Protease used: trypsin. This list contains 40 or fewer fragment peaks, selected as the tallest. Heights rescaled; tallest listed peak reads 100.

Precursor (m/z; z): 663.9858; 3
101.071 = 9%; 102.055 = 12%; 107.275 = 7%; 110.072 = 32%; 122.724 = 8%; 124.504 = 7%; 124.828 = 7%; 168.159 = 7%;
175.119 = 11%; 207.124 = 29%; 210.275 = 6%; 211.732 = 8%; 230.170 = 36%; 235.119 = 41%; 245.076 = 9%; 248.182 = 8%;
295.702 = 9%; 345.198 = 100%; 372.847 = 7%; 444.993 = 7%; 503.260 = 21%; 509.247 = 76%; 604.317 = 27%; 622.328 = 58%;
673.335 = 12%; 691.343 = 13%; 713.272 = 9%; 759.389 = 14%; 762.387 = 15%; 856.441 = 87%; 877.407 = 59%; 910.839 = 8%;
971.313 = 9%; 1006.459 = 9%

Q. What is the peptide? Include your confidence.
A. [TMT6plex]-N[Deamidated]SATSADEQPHIGNYR
Probability: 99%

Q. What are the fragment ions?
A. Imm-Q = 101.071 | Imm-E = 102.055 | Imm-H = 110.072 | y1 = 175.119 | internal PH-CO = 207.124 | cleaved tag = 230.170 | internal PH = 235.119 | internal DE = 245.076 | b1 = 345.198 | b3 = 503.260 | y4 = 509.247 | b4 = 604.317 | y5 = 622.328 | b5-H2O = 673.335 | b5 = 691.343 | y6 = 759.389 | b6 = 762.387 | y7 = 856.441 | b7 = 877.407 | b8 = 1006.459

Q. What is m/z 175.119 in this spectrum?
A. You are looking at y1 at m/z 175.119, which corresponds to the last residue (R), charge 1+.

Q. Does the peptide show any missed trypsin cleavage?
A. There are none.

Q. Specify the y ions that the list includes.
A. y1, y4, y5, y6 and y7.